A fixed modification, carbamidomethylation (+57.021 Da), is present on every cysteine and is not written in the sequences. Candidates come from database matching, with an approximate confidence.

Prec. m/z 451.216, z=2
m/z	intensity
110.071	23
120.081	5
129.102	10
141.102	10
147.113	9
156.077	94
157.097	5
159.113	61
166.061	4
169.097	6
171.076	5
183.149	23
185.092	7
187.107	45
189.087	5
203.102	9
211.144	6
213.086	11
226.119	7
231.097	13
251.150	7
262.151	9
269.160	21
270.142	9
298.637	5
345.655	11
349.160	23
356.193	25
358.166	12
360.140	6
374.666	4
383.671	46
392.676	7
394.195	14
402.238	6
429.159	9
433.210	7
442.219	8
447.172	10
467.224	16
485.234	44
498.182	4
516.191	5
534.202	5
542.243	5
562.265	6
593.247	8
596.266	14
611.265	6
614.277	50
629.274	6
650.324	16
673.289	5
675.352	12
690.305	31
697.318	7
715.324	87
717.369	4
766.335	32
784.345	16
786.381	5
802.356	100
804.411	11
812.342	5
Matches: {"VSTEESLH": "almost certain"}
Mods: none
Calculated mass: 900.4189 Da
Cleavages seen: 7 of 7
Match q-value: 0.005
Neutral mass: 900.417 Da
Termini: one end was not made by the enzyme
Order not shown by the fragments: none
Annotation: [(110.07, "immonium H"), (156.08, "y1"), (159.11, "a2"), (169.10, "b2-H2O"), (171.08, "internal-ST-H2O"), (187.11, "b2"), (189.09, "internal-ST"), (203.10, "internal-TE-CO"), (213.09, "internal-TE-H2O"), (231.10, "internal-TE"), (251.15, "y2-H2O"), (269.16, "y2"), (270.14, "b3-H2O"), (298.64, "y5-H2O++"), (349.16, "y6-H2O++"), (356.19, "y3"), (358.17, "y6++"), (360.14, "internal-TEE"), (392.68, "y7-H2O++"), (447.17, "internal-STEE"), (467.22, "y4-H2O"), (485.23, "y4"), (596.27, "y5-H2O"), (614.28, "y5"), (697.32, "y6-H2O"), (715.32, "y6"), (784.35, "y7-H2O"), (802.36, "y7")]

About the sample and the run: For these measurements the instrument was Orbitrap Fusion ETD and fragmentation was done by HCD. These are synthetic peptides, not a digest.